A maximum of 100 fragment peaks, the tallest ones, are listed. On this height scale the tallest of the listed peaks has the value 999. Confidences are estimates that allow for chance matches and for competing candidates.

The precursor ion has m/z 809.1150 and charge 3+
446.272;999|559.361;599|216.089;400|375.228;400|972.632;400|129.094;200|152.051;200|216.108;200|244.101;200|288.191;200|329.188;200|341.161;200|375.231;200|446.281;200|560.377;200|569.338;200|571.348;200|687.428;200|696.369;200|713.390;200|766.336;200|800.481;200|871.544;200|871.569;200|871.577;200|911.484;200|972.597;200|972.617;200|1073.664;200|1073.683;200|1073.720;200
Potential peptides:
#1 SQLKNPQDIEAQTTALQIASLR (90%)
Modified residues: none
Theoretical neutral mass: 2424.2973 Da
Error: +10.7 ppm
Cleavages seen: 8 of 21
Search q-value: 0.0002
Neutral mass: 2424.323 Da
Order not fixed by the main ion series: S1-L3, K4-D8, I9-T13, A15-L16, S20-R22
Ions assigned: 375.231 y3 | 446.272 y4 | 559.361 y5 | 687.428 y6 | 871.544 y8 | 972.597 y9 | 329.188 b3 | 911.484 b8

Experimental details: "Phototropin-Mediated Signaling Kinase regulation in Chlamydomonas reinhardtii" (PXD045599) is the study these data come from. The sample is from Chlamydomonas reinhardtii. The digesting enzyme was trypsin. Instrument used: TripleTOF 5600.